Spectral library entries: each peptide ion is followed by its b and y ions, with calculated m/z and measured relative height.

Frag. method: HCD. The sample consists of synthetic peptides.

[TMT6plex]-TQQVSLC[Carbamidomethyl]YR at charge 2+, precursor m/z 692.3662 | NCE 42
175.119 <939> y1
331.218 <519> b1
338.182 <350> y2
459.276 <569> b2
498.213 <170> y3
587.335 <999> b3
611.297 <120> y4
686.403 <450> b4
698.329 <290> y5
773.435 <619> b5
797.397 <210> y6
886.520 <160> b6
925.456 <150> y7
1046.550 <50> b7
1053.515 <170> y8

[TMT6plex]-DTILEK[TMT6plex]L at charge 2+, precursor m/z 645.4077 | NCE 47
345.197 <859> b1
446.245 <999> b2
489.360 <310> y2
559.329 <599> b3
579.860 <10> b6^2
618.402 <260> y3
672.413 <290> b4
731.486 <160> y4
801.456 <160> b5
844.570 <30> y5
945.618 <50> y6

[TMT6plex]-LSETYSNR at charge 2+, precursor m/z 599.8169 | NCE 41
175.119 <999> y1
289.162 <70> y2
343.254 <290> b1
376.194 <60> y3
430.286 <180> b2
539.257 <80> y4
559.329 <460> b3
640.305 <300> y5
660.377 <589> b4
769.348 <50> y6
823.440 <180> b5
856.380 <350> y7
910.472 <100> b6

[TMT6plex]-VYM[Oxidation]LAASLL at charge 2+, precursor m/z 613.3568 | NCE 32
132.102 <71> y1
245.186 <357> y2
329.239 <71> b1
332.218 <36> y3
403.255 <12> y4
492.302 <143> b2
639.337 <928> b3
752.421 <999> b4
823.459 <452> b5
894.496 <345> b6
981.528 <476> b7
1094.612 <24> b8

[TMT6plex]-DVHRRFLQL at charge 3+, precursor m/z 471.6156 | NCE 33
132.102 <340> y1
260.160 <50> y2
291.166 <30> b3^2
345.197 <999> b1
369.216 <50> b4^2
416.761 <20> y6^2
444.266 <140> b2
447.267 <80> b5^2
485.291 <40> y7^2
534.825 <609> y8^2
577.343 <110> b7^2
581.324 <30> b3
641.372 <60> b8^2
676.414 <20> y5

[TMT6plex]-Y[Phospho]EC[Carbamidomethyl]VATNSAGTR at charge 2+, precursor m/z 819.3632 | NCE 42
175.119 <999> y1
276.167 <140> y2
333.188 <350> y3
404.225 <360> y4
473.200 <539> b1
491.257 <390> y5
602.242 <490> b2
605.300 <240> y6
706.348 <270> y7
762.273 <879> b3
777.385 <440> y8
861.342 <599> b4
876.453 <240> y9
932.379 <490> b5
1033.426 <40> b6
1036.484 <300> y10
1147.469 <180> b7
1165.527 <240> y11

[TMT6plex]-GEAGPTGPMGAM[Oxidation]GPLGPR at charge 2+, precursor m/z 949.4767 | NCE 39
175.119 <90> y1
272.172 <130> y2
287.192 <280> b1
329.193 <150> y3
416.234 <999> b2
487.271 <569> b3
539.330 <160> y5
544.293 <629> b4
596.352 <310> y6
641.346 <80> b5
742.393 <250> b6
743.387 <60> y7
799.415 <360> b7
871.445 <30> y9
896.468 <80> b8
1027.508 <120> b9
1084.529 <140> b10
1155.567 <180> b11
1156.560 <80> y12
1411.682 <20> y15

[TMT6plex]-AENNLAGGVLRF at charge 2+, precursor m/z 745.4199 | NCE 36
166.086 <160> y1
301.207 <370> b1
322.187 <100> y2
430.250 <370> b2
435.271 <50> y3
544.293 <240> b3
591.361 <50> y5
648.383 <230> y6
658.336 <829> b4
662.880 <380> b11^2
719.420 <330> y7
771.420 <500> b5
832.504 <190> y8
842.457 <430> b6
899.478 <270> b7
946.547 <210> y9
956.500 <999> b8
1055.568 <480> b9
1060.590 <440> y10
1168.652 <230> b10
1189.632 <480> y11

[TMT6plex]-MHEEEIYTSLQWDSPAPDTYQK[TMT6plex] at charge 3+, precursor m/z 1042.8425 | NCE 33
361.211 <40> b1
376.276 <470> y1
378.681 <60> b4^2
443.202 <609> b5^2
490.766 <430> y6^2
498.270 <60> b2
499.744 <789> b6^2
504.334 <300> y2
526.285 <70> y7^2
574.811 <210> y8^2
581.276 <450> b7^2
618.327 <90> y9^2
627.312 <80> b3
631.800 <130> b8^2
667.398 <200> y3
675.316 <70> b9^2
756.355 <70> b4
768.445 <350> y4
795.887 <100> b11^2
883.472 <80> y5
885.397 <320> b5
888.927 <100> b12^2
946.440 <90> b13^2
980.525 <999> y6
998.481 <519> b6
1051.562 <200> y7
1148.615 <669> y8
1161.545 <230> b7
1235.647 <280> y9
1262.592 <90> b8
1349.625 <80> b9
1350.674 <180> y10
1536.753 <90> y11
1590.767 <120> b11

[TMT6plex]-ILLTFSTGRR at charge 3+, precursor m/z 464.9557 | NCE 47
175.119 <559> y1
194.624 <10> y3^2
245.148 <20> y4^2
288.664 <20> y5^2
331.220 <20> y2
343.254 <999> b1
362.198 <20> y6^2
388.242 <20> y3
412.722 <20> y7^2
456.338 <959> b2
469.264 <20> y8^2
489.289 <30> y4
525.806 <10> y9^2
569.422 <290> b3
576.321 <50> y5
670.470 <60> b4
723.390 <20> y6
824.437 <20> y7

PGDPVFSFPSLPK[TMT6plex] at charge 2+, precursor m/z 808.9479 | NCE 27
270.108 <160> b3
367.161 <60> b4
376.276 <40> y1
466.230 <180> b5
473.328 <440> y2
586.413 <50> y3
613.298 <180> b6
673.445 <50> y4
674.397 <100> y10^2
700.330 <100> b7
731.911 <10> y11^2
770.497 <999> y5
847.398 <210> b8
917.566 <170> y6
1004.598 <210> y7
1144.567 <20> b11
1151.666 <130> y8
1462.814 <10> y11

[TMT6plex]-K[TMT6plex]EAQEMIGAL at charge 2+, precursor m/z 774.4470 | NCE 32
132.102 <50> y1
203.139 <30> y2
260.160 <20> y3
373.245 <10> y4
522.808 <929> b5^2
587.428 <40> b1
588.328 <999> b6^2
644.870 <350> b7^2
673.381 <500> b8^2
708.900 <210> b9^2
716.471 <30> b2
787.508 <20> b3
915.566 <30> b4
1044.609 <80> b5
1175.649 <70> b6
1288.734 <10> b7

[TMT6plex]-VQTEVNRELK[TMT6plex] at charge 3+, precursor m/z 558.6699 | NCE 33
329.239 <509> b1
376.276 <719> y1
387.755 <110> y4^2
444.777 <40> y5^2
457.297 <260> b2
489.360 <619> y2
494.311 <999> y6^2
528.804 <240> b7^2
593.325 <200> b8^2
609.356 <130> y8^2
618.402 <559> y3
649.867 <80> b9^2
673.385 <490> y9^2
687.387 <839> b4
786.456 <250> b5
900.499 <70> b6

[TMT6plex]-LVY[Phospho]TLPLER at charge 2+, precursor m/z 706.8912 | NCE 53
175.119 <929> y1
304.162 <150> y2
343.254 <999> b1
417.246 <40> y3
442.323 <759> b2
514.298 <280> y4
627.382 <70> y5
685.352 <360> b3
728.430 <30> y6
786.400 <140> b4
899.484 <10> b5